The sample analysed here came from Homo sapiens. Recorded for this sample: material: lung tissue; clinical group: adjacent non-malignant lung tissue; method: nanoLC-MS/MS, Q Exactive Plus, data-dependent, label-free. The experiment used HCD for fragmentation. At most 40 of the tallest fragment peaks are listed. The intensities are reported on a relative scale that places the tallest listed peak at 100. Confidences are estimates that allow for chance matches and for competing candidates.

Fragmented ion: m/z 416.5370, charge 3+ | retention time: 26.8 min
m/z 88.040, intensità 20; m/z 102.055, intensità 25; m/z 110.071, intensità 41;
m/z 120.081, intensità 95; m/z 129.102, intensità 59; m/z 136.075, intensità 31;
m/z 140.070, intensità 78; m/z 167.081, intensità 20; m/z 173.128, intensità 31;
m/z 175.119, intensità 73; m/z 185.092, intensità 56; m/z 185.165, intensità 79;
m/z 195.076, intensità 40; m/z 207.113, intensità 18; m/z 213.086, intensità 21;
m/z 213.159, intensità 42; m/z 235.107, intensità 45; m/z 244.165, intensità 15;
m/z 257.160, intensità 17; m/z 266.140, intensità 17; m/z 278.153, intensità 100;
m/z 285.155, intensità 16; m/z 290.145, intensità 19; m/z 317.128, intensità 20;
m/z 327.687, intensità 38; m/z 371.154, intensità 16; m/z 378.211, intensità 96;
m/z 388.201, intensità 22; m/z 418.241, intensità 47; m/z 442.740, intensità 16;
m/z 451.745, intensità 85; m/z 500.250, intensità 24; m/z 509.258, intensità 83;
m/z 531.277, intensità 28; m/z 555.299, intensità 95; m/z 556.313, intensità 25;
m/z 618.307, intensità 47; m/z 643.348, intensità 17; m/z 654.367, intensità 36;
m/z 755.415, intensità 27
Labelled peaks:
88.040: immonium D
102.055: a(1)
110.071: immonium H
120.081: immonium F
175.119: y(1)
213.086: b(2)-18
278.153: y(4)^2+
290.145: y(2)
327.687: y(5)^2+
378.211: y(6)^2+
418.241: y(3)
442.740: y(7)-18^2+
451.745: y(7)^2+
500.250: y(8)-18^2+
509.258: y(8)^2+
555.299: y(4)
654.367: y(5)
755.415: y(6)
Likeliest peptide: ETDFTVHKDR
ID confidence: 99%
Calculated mass: 1246.5942 Da | Precursor mass error: -4.0 ppm | Intensity explained: 56% | Bond coverage: 8 of 9 | Protein: Spectrin alpha chain, non-erythrocytic 1 (SPTAN1, Q13813) | Position in protein: 1916-1925 | Order not shown by the fragments: E1-T2